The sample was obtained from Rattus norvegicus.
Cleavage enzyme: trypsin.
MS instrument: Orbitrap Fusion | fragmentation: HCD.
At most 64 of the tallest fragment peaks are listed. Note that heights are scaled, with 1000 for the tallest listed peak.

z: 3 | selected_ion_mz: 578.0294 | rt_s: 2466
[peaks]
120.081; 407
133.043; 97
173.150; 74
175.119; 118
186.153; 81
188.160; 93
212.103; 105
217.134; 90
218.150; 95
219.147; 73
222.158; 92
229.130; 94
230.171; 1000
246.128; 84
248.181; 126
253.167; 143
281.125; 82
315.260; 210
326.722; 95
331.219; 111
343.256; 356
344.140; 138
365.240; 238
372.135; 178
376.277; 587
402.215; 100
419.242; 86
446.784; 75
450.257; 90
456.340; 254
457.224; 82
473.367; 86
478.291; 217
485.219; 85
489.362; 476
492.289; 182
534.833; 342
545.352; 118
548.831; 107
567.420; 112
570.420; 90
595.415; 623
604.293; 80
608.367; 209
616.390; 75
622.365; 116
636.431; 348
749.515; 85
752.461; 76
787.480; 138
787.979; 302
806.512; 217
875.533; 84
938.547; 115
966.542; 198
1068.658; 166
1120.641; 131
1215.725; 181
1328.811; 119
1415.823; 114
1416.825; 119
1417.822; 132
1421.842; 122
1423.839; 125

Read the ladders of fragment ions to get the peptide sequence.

Precursor neutral mass is 1731.066 Da (m/z 578.0294, charge state 3+).

From a start of water plus a proton (19.018), the y ions read from the C-terminal end:
y1 376.277: +357.259 = K(+229.16)
y2 489.362: +113.085 = L/I
y3 636.431: +147.069 = F
y4 749.515: +113.084 = L/I
y ion 1120.641: +371.126 = residues left unassigned
From the last y ion to the whole peptide (MH+): 611.43 = residues left unassigned

b ladder as read from the N-terminus, with a proton (1.007) as the base:
b1 343.256: +342.249 = L/I with the terminal +229.16
b2 456.340: +113.084 = L/I

Across the two ladders, b 456.340 to the complement of y 1120.641: 156.10 = R

That gives [TMT6plex]-LLR[gap 371.126]LFLK[TMT6plex]; these steps do not settle the rest. Read L as L or I.

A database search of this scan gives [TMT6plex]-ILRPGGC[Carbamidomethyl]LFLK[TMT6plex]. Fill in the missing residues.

PGGC[Carbamidomethyl] accounts for the 371.126 gap (calc. 371.126).
Calculated mass 1731.064 Da; observed 1731.066 Da.

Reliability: 0.99
Interpreted peaks: imm F (120.081), imm C(cam) (133.043), internal-PGG (212.103), cleaved tag (230.171), a1 (315.260), b1 (343.256), internal-PGGC[Carbamidomethyl] (372.135), y1 (376.277), b2 (456.340), internal-PGGC[Carbamidomethyl]L (485.219), y2 (489.362), b7^2+ (492.289), b8^2+ (548.831), b3-NH3 (595.415), b9^2+ (622.365), y3 (636.431), y4 (749.515), b6-NH3 (806.512), b7-NH3 (966.542), y8 (1120.641)